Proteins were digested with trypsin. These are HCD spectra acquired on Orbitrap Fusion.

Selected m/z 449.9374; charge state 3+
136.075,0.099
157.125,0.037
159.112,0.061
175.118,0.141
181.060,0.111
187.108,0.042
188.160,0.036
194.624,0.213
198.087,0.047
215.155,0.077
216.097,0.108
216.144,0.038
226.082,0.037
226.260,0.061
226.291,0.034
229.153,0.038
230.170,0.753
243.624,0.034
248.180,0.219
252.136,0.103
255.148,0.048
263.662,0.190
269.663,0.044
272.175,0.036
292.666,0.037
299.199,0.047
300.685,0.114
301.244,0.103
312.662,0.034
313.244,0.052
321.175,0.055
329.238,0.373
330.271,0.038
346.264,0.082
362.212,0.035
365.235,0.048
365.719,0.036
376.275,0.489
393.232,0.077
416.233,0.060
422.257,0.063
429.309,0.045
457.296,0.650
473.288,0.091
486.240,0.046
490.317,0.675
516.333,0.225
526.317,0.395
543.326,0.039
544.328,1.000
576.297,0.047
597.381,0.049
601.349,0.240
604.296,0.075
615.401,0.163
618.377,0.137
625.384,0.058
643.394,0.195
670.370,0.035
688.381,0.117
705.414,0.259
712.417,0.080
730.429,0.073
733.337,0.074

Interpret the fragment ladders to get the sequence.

Given a precursor m/z of 449.9374 and a charge of 3+, the neutral mass equals 1346.790 Da.

Series: y; read from: C-terminus; start: water plus a proton (19.018):
y1 376.275: +357.257 = K(+229.16)
y2 490.317: +114.042 = N
y3 618.377: +128.060 = Q
y4 705.414: +87.037 = S
What remains between the final y ion and the whole peptide (MH+)? 642.38 = residues left unassigned

In the b series, reading runs from the N-terminus and begins at a proton (1.007):
b1 329.238: +328.231 = V with the terminal +229.16
b2 457.296: +128.058 = Q
b3 544.328: +87.032 = S
b4 643.394: +99.066 = V
b5 730.429: +87.035 = S
Whole peptide (MH+, less water) minus the last b ion: 599.36 = residues left unassigned

The peptide in the match is [TMT6plex]-VQSVSQNK[TMT6plex], at 1346.792 Da by calculation.

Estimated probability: 99%
Peaks accounted for: y1 at 376.28, y2 at 490.32, y3 at 618.38, y4 at 705.41, b1 at 329.24, b2 at 457.30, b3 at 544.33, b4 at 643.39, b5 at 730.43, y2-NH3 at 473.29, y3-NH3 at 601.35, y4-NH3 at 688.38, b3-H2O at 526.32, b4-H2O at 625.38, b5-H2O at 712.42, a1 at 301.24, a3 at 516.33, a4 at 615.40, int(SV-CO) at 159.11, int(SV) at 187.11, int(QS-H2O) at 198.09, int(QS) at 216.10, intact tag at 230.17